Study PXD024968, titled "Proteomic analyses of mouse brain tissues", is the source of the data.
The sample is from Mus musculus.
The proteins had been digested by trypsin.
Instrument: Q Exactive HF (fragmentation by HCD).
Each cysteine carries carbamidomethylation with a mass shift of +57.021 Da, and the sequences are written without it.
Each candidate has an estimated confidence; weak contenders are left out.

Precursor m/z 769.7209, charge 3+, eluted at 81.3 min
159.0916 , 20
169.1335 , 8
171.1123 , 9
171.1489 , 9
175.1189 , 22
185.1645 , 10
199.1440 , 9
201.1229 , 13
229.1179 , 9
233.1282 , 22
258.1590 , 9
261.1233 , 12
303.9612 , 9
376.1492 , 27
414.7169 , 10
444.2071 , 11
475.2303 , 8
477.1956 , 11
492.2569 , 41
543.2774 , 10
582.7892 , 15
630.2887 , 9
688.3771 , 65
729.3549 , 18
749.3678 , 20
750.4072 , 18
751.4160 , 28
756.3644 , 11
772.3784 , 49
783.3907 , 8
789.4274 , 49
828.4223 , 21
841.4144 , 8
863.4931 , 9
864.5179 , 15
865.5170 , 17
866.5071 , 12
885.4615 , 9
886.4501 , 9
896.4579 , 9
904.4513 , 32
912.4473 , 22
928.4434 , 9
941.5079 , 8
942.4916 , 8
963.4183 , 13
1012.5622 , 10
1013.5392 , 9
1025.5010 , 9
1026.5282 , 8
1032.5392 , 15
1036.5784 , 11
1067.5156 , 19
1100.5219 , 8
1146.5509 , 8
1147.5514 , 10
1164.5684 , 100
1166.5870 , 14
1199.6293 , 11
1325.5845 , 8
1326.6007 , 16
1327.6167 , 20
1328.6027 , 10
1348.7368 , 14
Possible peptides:
* WVDTQVVLAMPYDTPVPGYR [0.99]
Calculated mass: 2306.1405 Da | Share of listed intensity explained: 53% | Cleavages seen: 11 of 19 | Neutral mass: 2306.141 Da | Order taken from the database: W1-Q5, A9-M10, P15-V16, P17-Y19
Fragment ions: 175.1189 is y1, 492.2569 is y4, 688.3771 is y6, 789.4274 is y7, 904.4513 is y8, 1067.5156 is y9, 1164.5684 is y10, 582.7892 is y10^2, 630.2887 is b5, 729.3549 is b6, 828.4223 is b7, 941.5079 is b8, 475.2303 is y4-17, 886.4501 is y8-18, 1146.5509 is y10-18, 1147.5514 is y10-17, 258.1590 is a2, 171.1489 is int. VV-28, 199.1440 is int. VV, 233.1282 is int. PY-28, 261.1233 is int. PY, 376.1492 is int. PYD, 444.2071 is int. VDTQ, 477.1956 is int. PYDT, 159.0916 is Imm-W